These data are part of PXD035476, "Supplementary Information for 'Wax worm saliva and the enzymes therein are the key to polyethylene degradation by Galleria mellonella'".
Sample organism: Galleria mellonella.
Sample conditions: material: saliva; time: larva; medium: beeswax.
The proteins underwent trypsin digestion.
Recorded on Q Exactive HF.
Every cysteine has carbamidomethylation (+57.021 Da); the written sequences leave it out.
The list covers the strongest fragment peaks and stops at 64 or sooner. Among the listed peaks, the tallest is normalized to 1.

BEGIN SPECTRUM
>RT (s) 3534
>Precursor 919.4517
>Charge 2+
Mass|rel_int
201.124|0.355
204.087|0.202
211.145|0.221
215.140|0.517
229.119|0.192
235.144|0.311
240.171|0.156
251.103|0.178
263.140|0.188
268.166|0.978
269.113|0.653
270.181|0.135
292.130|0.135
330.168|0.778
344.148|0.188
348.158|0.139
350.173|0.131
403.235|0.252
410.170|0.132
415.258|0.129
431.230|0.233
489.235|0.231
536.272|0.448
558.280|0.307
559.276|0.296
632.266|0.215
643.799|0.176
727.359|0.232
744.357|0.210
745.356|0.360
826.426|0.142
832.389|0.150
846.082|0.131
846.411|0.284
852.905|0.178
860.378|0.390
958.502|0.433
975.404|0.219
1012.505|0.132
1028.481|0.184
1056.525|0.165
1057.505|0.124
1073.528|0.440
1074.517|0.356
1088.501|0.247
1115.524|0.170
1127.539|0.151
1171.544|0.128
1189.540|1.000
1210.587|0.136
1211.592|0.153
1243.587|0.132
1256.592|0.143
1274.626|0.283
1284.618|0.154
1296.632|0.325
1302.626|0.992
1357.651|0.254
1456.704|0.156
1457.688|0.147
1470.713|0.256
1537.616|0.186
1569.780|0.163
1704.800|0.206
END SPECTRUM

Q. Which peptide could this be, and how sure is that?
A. TIDIDWSKDDIPAVYS
Estimated probability: 99%

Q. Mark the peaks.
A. 269.113 y2, 536.272 y5, 215.140 b2, 330.168 b3, 558.280 b5, 744.357 b6, 1074.517 b9, 1189.540 b10, 1302.626 b11, 1470.713 b13, 1569.780 b14, 251.103 y2-H2O, 350.173 y3-H2O, 1171.544 b10-H2O, 1284.618 b11-H2O, 727.359 b13-NH3++, 1274.626 a11, 268.166 internal PAV, 344.148 internal DID, 431.230 internal PAVY

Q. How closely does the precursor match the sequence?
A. Compared with the calculated m/z (919.4464), the error amounts to +5.8 ppm.